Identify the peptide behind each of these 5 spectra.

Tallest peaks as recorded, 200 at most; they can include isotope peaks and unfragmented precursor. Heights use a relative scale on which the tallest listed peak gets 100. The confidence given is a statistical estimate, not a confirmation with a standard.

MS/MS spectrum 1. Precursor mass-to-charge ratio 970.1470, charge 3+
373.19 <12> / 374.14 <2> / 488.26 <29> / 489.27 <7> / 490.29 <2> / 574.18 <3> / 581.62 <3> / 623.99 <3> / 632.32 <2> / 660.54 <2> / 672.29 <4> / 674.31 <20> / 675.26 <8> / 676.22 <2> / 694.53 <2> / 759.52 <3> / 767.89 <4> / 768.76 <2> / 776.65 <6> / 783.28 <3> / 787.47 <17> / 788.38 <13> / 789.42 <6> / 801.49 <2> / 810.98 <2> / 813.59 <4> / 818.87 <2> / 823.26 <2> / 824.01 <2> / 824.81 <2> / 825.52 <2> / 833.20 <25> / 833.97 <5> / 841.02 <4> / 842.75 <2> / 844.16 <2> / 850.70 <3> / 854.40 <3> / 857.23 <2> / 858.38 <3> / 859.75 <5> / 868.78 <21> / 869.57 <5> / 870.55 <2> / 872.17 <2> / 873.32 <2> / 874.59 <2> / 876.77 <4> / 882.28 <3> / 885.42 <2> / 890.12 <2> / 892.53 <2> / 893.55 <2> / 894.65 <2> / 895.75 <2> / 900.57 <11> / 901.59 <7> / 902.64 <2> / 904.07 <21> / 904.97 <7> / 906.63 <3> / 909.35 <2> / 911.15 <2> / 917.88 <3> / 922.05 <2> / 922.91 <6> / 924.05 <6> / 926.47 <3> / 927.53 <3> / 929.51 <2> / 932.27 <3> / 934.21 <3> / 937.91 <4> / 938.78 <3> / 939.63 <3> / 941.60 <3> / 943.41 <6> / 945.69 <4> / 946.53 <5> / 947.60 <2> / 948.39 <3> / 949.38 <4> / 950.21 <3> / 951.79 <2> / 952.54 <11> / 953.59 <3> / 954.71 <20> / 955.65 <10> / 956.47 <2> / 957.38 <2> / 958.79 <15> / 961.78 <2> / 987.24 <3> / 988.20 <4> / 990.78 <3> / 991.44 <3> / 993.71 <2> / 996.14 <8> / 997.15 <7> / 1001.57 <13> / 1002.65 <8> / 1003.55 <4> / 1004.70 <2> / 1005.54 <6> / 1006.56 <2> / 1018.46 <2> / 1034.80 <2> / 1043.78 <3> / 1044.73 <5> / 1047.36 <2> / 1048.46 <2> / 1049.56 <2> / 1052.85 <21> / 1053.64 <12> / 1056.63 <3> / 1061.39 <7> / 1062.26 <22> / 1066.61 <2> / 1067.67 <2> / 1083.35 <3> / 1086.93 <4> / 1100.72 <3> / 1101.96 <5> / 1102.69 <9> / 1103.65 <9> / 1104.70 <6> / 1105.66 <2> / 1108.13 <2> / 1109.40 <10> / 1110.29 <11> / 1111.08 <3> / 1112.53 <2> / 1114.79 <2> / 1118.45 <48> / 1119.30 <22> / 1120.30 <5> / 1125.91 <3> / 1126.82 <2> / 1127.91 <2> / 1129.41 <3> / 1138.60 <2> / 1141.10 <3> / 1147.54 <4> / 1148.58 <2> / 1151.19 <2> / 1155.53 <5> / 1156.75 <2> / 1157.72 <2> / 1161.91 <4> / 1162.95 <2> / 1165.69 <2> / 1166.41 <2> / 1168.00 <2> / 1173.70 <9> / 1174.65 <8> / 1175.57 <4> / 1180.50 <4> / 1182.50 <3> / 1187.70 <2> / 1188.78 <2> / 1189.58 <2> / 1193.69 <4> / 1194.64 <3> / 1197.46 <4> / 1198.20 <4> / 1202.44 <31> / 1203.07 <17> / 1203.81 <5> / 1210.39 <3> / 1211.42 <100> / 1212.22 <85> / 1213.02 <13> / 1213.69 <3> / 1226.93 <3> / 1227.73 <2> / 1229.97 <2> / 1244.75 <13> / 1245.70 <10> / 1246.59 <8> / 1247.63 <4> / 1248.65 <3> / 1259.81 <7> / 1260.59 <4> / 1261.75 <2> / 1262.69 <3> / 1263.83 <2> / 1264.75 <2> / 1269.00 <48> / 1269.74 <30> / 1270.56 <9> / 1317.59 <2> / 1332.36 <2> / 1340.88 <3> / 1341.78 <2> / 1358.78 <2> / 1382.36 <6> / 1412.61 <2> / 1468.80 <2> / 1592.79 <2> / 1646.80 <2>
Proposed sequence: RPASNM[+15.9949]DPYVVASM[+15.9949]IAATTILWDPEK
Confidence in the match: 99%
Precursor mass error: +1.5 ppm
Fragment annotation:
y3: 373.19
y3 M+1: 374.14
y4: 488.26
y4 M+1: 489.27
y5: 674.31
y5 M+1: 675.26
y6: 787.47
b15^2+: 833.20
b16^2+: 868.78
y7: 900.57
y7 M+1: 901.59
b17^2+: 904.07
b18^2+: 954.71
y8: 1001.57
y8 M+1: 1002.65
y9: 1102.69
b21^2+ or y20^2+: 1118.45
b10: 1147.54
b10 M+1: 1148.58
y10: 1173.70
y10 M+1: 1174.65
b22^2+: 1211.42
y11: 1244.75
y11 M+1: 1245.70
b23^2+: 1269.00

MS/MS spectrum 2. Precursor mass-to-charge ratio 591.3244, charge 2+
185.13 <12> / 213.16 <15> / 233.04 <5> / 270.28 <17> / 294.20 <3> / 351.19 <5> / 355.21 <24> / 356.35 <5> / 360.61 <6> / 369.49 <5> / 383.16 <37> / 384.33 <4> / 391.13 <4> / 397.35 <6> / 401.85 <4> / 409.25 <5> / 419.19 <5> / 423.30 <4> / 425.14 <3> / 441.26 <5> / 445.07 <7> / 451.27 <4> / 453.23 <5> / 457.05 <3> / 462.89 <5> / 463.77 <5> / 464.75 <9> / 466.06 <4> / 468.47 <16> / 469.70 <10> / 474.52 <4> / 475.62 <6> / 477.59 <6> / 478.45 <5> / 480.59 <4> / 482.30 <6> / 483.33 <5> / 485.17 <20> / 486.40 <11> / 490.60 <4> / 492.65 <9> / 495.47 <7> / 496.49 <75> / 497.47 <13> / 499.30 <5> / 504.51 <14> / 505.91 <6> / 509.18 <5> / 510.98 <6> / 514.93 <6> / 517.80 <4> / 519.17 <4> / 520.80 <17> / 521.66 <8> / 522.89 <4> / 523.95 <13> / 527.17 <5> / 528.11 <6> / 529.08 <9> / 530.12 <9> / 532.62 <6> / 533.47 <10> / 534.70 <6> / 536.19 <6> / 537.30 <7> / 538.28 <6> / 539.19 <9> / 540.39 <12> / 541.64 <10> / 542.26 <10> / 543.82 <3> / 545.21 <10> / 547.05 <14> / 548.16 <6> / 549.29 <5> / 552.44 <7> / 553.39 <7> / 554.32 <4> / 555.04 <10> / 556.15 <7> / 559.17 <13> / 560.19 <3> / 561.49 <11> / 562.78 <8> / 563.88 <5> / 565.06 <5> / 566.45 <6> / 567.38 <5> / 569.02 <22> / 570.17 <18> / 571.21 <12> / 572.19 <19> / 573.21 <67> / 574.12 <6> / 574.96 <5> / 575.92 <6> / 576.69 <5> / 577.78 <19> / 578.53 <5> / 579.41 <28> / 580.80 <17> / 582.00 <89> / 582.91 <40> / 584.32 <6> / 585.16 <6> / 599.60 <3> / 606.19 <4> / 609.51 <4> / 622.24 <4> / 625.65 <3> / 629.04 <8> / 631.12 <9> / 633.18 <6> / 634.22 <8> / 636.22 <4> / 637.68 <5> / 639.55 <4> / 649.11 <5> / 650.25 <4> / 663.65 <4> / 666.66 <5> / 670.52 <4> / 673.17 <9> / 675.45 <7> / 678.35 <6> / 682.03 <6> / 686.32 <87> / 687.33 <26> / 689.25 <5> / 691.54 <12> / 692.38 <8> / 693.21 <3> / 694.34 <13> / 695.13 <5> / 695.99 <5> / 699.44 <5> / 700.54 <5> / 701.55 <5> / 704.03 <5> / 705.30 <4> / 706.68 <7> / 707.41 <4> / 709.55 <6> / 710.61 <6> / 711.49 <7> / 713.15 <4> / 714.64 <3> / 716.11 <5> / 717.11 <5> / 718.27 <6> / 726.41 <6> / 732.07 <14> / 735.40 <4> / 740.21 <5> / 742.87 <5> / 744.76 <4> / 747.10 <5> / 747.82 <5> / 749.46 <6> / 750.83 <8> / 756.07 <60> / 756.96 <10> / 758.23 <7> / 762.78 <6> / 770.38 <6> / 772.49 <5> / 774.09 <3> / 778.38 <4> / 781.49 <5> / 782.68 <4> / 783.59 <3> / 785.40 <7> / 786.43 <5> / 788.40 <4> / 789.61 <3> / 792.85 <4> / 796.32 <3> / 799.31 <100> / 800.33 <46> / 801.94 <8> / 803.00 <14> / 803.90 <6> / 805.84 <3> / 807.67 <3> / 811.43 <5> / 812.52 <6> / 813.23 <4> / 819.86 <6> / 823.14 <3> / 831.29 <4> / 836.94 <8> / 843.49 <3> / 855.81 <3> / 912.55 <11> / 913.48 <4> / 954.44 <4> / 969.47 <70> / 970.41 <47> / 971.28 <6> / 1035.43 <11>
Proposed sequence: VLGILGM[+15.9949]MGFK
Confidence in the match: 90%
Runners-up: VLGILGMM[+15.9949]GFK - 10%
The doubt is over which residue is modified.
Precursor mass error: -0.5 ppm
Fragment annotation for the leading candidate:
a2: 185.13
b2: 213.16
b3: 270.28
y2: 294.20
y3: 351.19
a4: 355.21
b4: 383.16
b4 M+1: 384.33
y4: 482.30
b5: 496.49
b5 M+1: 497.47
p-H2O^2+: 582.00
y6: 686.32
y6 M+1: 687.33
y7: 799.31
y7 M+1: 800.33
y8: 912.55
y8 M+1: 913.48
y9: 969.47
y9 M+1: 970.41
b10: 1035.43

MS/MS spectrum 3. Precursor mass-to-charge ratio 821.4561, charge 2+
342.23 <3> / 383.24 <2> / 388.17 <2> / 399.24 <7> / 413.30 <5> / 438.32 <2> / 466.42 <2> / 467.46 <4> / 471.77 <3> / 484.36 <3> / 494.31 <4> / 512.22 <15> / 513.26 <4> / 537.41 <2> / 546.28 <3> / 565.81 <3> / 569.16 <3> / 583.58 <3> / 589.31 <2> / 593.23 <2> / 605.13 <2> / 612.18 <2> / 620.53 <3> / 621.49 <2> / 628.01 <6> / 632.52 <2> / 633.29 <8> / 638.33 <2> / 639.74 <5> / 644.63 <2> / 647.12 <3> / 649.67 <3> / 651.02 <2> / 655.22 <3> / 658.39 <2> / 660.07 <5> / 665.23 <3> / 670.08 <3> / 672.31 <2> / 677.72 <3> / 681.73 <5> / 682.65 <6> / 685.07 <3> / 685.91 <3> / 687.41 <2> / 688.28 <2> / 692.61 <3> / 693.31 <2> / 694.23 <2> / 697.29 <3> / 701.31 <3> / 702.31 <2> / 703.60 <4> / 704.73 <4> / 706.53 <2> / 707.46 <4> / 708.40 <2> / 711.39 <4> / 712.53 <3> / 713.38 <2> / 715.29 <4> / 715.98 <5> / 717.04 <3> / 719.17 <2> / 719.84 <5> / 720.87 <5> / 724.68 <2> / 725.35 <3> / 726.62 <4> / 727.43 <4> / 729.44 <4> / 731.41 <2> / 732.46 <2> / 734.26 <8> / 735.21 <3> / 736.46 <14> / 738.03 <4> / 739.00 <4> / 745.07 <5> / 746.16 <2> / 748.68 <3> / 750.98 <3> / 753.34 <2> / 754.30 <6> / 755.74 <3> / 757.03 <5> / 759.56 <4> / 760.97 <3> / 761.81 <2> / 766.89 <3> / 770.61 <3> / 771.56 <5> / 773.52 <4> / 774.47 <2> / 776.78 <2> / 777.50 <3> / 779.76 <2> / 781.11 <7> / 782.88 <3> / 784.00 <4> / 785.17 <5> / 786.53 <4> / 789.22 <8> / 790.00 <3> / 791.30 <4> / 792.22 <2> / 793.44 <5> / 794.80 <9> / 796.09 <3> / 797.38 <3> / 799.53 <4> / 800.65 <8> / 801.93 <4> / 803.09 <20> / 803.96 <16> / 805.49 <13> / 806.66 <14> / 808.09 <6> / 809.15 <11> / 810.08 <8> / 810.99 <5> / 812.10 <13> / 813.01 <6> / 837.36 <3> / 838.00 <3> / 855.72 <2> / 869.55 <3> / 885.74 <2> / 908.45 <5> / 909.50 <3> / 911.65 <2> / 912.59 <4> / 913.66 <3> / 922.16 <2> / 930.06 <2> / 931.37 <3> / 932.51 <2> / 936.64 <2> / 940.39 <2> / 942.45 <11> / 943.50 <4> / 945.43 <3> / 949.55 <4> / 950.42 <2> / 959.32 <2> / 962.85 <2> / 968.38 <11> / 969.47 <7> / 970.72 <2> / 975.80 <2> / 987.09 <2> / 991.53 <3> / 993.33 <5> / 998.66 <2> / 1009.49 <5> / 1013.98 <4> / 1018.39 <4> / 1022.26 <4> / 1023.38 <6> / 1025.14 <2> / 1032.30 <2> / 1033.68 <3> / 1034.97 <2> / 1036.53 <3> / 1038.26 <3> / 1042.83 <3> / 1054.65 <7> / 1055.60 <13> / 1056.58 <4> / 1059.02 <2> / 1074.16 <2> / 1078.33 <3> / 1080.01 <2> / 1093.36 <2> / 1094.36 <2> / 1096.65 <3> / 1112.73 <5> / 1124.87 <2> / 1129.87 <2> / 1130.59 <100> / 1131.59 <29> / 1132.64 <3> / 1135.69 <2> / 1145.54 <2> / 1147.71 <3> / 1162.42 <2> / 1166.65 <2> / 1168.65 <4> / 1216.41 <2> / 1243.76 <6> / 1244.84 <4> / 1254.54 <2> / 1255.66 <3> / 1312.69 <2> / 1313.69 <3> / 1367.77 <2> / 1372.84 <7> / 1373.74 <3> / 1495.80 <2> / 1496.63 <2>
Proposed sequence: AVVELPDLATSTGLQK
Confidence in the match: 99%
Precursor mass error: -0.5 ppm
Fragment annotation:
y3: 388.17
b4: 399.24
b5-H2O: 494.31
b5: 512.22
b5 M+1: 513.26
y5: 546.28
y6: 633.29
y7: 734.26
y7 M+1: 735.21
y14^2+: 736.46
y8: 805.49
p-H2O^2+: 812.10
b9: 908.45
b9 M+1: 909.50
b10: 1009.49
b11: 1096.65
y11: 1130.59
y11 M+1: 1131.59
y12: 1243.76
y12 M+1: 1244.84
b14: 1367.77
b15: 1495.80
b15 M+1: 1496.63

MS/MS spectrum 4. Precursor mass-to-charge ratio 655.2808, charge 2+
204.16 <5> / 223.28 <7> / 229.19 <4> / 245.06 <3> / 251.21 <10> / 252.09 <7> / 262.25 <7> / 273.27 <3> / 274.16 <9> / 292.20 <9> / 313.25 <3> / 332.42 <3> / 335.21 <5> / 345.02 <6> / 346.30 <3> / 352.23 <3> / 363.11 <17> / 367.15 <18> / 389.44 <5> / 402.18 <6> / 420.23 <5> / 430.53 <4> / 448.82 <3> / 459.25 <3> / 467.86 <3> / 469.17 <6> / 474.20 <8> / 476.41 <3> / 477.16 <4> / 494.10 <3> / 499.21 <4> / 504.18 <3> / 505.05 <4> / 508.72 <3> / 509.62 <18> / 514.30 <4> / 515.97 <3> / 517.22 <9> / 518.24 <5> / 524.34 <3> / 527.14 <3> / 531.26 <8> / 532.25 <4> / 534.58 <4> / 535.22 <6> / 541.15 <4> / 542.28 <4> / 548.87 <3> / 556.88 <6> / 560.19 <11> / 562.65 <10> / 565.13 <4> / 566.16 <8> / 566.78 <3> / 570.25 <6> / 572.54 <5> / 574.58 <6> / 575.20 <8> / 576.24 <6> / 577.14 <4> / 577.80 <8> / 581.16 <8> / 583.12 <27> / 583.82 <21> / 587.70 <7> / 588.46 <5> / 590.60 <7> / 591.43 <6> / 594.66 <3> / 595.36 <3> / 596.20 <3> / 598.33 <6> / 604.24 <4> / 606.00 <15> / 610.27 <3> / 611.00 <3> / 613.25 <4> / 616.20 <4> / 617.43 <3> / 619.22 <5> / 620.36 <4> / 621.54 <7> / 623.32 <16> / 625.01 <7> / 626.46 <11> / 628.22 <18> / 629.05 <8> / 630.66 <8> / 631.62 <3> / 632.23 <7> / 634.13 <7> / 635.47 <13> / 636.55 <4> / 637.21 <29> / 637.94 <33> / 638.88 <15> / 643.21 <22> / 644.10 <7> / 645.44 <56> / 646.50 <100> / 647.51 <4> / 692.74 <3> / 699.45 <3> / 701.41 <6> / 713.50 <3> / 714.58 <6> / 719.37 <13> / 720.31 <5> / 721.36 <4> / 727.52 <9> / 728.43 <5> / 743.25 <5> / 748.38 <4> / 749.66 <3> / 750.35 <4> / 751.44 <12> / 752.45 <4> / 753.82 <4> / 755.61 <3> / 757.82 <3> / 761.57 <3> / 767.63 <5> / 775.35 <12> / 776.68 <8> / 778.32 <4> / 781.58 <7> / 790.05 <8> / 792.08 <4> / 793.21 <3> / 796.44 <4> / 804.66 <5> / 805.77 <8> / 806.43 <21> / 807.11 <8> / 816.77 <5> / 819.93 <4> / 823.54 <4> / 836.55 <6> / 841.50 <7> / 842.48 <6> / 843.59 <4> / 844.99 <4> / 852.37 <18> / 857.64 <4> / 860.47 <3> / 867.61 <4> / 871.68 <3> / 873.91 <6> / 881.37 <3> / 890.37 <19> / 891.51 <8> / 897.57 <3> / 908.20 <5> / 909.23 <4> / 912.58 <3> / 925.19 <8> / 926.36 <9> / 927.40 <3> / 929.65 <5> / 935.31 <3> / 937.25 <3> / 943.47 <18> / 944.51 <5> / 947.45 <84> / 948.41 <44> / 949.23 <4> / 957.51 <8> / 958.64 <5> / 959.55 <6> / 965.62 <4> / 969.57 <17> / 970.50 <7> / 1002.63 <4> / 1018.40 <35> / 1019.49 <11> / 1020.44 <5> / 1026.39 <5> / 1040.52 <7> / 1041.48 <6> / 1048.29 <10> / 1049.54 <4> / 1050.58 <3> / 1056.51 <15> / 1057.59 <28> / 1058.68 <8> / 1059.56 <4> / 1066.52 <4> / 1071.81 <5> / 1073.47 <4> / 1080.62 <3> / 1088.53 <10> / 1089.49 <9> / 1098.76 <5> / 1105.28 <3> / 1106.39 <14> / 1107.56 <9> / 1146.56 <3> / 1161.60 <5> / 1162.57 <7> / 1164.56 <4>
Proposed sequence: GSFAGDM[+15.9949]NFYGK
Confidence in the match: 99%
Precursor mass error: +2.0 ppm
Fragment annotation:
y2: 204.16
b3-H2O: 274.16
b3: 292.20
b4: 363.11
y3: 367.15
b5-H2O: 402.18
b5: 420.23
y4: 514.30
b6-H2O: 517.22
b6: 535.22
y5: 628.22
y5 M+1: 629.05
p-H2O^2+: 646.50
y6: 775.35
y7: 890.37
y7 M+1: 891.51
b9-NH3: 926.36
b9-NH3 M+1: 927.40
b9: 943.47
b9 M+1: 944.51
y8: 947.45
y8 M+1: 948.41
y9: 1018.40
y9 M+1: 1019.49
b10: 1106.39
b10 M+1: 1107.56

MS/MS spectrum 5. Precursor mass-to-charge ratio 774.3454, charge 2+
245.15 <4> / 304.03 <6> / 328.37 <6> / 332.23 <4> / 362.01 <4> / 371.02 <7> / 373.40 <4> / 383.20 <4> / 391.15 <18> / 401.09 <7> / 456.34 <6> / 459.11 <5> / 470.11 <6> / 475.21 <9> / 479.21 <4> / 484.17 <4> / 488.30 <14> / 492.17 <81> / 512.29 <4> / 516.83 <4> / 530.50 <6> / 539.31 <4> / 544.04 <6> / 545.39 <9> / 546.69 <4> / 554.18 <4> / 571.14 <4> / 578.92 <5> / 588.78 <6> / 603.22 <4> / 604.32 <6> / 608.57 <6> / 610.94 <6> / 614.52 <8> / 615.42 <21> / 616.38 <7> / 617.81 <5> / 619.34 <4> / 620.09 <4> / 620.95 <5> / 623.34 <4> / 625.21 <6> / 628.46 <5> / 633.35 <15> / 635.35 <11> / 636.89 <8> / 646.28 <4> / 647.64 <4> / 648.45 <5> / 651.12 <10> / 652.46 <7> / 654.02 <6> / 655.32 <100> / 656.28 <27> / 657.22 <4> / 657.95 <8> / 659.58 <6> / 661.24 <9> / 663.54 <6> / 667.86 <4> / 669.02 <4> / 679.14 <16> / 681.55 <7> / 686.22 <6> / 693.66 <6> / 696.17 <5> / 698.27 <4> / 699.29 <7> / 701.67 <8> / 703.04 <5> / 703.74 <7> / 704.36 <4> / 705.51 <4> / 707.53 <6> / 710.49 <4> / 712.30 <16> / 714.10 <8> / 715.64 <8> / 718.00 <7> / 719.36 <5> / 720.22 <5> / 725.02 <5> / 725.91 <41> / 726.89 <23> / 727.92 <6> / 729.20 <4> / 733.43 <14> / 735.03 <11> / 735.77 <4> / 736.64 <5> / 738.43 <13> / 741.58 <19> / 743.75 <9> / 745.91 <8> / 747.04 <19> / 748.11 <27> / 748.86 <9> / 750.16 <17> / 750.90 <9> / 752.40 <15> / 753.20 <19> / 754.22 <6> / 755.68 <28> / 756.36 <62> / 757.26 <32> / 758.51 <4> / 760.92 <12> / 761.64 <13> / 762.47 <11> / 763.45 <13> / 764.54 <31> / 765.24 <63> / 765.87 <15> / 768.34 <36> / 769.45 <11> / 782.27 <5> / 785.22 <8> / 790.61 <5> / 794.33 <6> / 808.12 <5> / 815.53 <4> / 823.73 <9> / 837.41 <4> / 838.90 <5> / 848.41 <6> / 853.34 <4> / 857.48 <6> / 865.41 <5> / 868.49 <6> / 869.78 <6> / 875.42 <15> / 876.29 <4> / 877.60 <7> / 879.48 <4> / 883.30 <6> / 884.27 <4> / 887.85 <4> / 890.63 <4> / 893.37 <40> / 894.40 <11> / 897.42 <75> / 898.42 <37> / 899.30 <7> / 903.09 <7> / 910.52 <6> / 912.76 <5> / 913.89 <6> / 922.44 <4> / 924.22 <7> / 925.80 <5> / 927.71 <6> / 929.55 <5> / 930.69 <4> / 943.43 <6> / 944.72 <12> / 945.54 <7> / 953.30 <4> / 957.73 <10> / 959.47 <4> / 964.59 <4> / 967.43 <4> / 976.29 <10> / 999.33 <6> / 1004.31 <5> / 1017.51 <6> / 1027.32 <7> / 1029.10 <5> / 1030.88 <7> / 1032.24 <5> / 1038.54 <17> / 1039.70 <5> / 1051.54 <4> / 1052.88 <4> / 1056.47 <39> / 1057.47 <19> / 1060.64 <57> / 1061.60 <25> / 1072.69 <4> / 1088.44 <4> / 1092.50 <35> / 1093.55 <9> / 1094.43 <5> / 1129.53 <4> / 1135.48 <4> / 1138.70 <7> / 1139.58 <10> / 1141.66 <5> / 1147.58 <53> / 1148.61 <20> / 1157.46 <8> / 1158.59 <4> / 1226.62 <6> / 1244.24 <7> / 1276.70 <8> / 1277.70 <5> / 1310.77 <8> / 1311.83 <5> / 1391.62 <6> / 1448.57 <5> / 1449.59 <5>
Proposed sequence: VGDESYELYTSER
Confidence in the match: 99%
Precursor mass error: -1.6 ppm
Fragment annotation:
b4-H2O: 383.20
y3: 391.15
b4: 401.09
y4-NH3: 475.21
b5: 488.30
y4: 492.17
b6-H2O: 633.35
b6: 651.12
y5: 655.32
y5 M+1: 656.28
p-H2O^2+: 765.24
y6: 768.34
y6 M+1: 769.45
b8-H2O: 875.42
b8-H2O M+1: 876.29
b8: 893.37
b8 M+1: 894.40
y7: 897.42
y7 M+1: 898.42
b9-H2O: 1038.54
b9-H2O M+1: 1039.70
b9: 1056.47
b9 M+1: 1057.47
y8: 1060.64
y8 M+1: 1061.60
b10-H2O: 1139.58
y9: 1147.58
y9 M+1: 1148.61
b10: 1157.46
b10 M+1: 1158.59
y10: 1276.70
y10 M+1: 1277.70
y11: 1391.62

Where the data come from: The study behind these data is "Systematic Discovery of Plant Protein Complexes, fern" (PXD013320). The sample was obtained from Ceratopteris richardii. Peptides were generated by digestion with trypsin. Measurements were performed with Orbitrap Fusion as the instrument. The fragment scans are low resolution (about ±0.5 m/z).